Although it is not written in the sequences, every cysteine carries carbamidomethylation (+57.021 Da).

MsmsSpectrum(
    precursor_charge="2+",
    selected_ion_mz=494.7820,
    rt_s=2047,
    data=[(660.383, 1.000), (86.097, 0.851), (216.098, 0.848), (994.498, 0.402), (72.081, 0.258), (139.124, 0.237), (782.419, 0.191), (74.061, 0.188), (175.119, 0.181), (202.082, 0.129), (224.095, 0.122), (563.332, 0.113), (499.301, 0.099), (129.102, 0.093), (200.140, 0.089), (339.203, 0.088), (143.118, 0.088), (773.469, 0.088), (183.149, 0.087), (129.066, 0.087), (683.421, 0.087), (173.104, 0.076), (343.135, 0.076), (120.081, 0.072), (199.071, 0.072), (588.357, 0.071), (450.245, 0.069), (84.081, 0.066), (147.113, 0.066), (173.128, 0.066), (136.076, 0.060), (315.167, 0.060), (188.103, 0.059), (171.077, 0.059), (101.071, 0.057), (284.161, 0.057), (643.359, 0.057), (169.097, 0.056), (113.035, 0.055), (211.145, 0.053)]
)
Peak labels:
- a1, 74.06
- L/I immonium, 86.10
- Q immonium, 101.07
- F immonium, 120.08
- y1, 175.12
- internal IP-CO, 183.15
- a2, 188.10
- b2-NH3, 199.07
- internal IP, 211.15
- b2, 216.10
- internal PLQ, 339.20
- y3, 450.25
- y4, 563.33
- y5-NH3, 643.36
- y5, 660.38
- y6, 773.47
Interpretation: TNIPLQFR - near certain, 99%
PTMs: none
Elemental formula: C45H73N13O12
Theoretical neutral mass: 987.5502 Da
Explained intensity: 59%
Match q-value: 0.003
Source protein: Neutrophilic granule protein (Ngp, O08692)
Cleavage: one end was not made by the enzyme

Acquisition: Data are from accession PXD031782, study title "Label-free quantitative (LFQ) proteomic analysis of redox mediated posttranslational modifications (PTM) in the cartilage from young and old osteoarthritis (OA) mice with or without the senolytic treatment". Sample species: Mus musculus. The peptides come from proteins digested with trypsin. Acquisition was done on Q Exactive HF.